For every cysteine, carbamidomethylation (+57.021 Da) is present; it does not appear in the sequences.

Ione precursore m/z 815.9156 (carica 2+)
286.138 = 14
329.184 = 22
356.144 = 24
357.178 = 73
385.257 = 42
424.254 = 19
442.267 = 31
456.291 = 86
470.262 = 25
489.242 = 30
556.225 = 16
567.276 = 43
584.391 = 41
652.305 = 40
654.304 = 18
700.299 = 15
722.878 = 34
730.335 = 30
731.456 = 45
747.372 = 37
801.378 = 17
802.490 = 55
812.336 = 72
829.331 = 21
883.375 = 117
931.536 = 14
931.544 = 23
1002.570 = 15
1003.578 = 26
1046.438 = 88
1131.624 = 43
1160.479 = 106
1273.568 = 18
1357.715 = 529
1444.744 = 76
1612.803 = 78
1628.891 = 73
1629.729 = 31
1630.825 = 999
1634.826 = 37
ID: WSPEEAEAFKAPIR - 99%
Modified residues: none
Chemical formula: C75H111N19O22
Intensity explained: 66%
Bonds covered: 10 of 13
Precursor neutral mass: 1629.817 Da
Order not fixed by the main ion series: P3-E4, P12-R14
Matched peaks: 385.257 y3; 456.291 y4; 584.391 y5; 731.456 y6; 802.490 y7; 931.536 y8; 1002.570 y9; 1131.624 y10; 1357.715 y12; 1444.744 y13; 722.878 y13^2; 700.299 b6; 829.331 b7; 1630.825 prec; 356.144 PEE internal; 556.225 PEEAE internal
Another precursor seems to contribute: GLDALNYACYQDAR/2 at m/z 815.37, with 286.138 b3; 357.178 b4; 470.262 b5; 489.242 y4; 652.305 y5; 747.372 b7; 812.336 y6; 883.375 y7; 1046.438 y8; 1160.479 y9; 1273.568 y10

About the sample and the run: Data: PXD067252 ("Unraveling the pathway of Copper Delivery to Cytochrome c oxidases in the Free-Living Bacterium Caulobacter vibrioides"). Sampled organism(s): Caulobacter vibrioides NA1000. Experimental condition: strain: NA1000; material: whole cells. Digestion: trypsin. The experiment used timsTOF Pro as its mass spectrometer.